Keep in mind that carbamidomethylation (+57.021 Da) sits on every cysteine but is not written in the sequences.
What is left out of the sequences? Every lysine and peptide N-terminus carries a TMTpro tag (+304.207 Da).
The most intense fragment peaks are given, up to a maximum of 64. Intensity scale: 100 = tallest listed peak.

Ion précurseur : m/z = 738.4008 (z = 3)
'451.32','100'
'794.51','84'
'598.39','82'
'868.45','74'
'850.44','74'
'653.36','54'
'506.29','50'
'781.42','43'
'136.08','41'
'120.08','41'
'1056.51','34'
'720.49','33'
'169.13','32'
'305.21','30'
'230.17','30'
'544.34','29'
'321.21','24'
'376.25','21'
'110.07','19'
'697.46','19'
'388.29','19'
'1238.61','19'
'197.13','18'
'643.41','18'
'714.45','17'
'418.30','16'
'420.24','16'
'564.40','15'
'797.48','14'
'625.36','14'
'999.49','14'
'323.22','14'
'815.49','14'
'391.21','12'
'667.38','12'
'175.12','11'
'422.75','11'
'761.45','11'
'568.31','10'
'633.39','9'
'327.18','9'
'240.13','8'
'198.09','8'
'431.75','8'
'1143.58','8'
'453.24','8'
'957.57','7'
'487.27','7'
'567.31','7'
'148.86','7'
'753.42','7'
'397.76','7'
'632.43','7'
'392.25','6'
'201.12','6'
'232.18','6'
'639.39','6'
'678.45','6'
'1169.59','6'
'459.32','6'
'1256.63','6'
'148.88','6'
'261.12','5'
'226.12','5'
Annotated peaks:
mz,ion
451.32,y1 +K
598.39,y2 +F
697.46,y3 +V
794.51,y4 +P
397.76,y4 2+
957.57,y5 +Y
392.25,b1 +S
506.29,b3 +GG
653.36,b4 +F
781.42,b5 +Q
868.45,b6 +S
999.49,b7 +M
1056.51,b8 +G
1169.59,b9 +L
1256.63,b10 +S
850.44,b6-H2O
1238.61,b10-H2O
625.36,a4
753.42,a5
169.13,PV-CO internal
197.13,PV internal
201.12,LS internal
261.12,YP internal
120.08,imm F
136.08,imm Y
305.21,intact tag
Proposed peptide: SGGFQSMGLSYPVFK (confidence 0.99)
Modified residues: only the fixed ones
Molecular formula: C90[13C]14H159N19[15N]4O27S
Monoisotopic mass: 2212.1848 Da
Matched intensity: 64%
Protein: ATP-dependent RNA helicase DDX54 (Ddx54, Q8K4L0)
Taxon: Mus musculus
Measured neutral mass: 2212.181 Da

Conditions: The material is from Mus musculus. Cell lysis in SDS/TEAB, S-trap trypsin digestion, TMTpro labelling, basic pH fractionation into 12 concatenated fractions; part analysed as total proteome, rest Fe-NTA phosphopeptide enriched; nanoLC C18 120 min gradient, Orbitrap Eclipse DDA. The sample: material: chondrocytes; extract: total protein (unenriched); fraction: 07. The digesting enzyme was trypsin.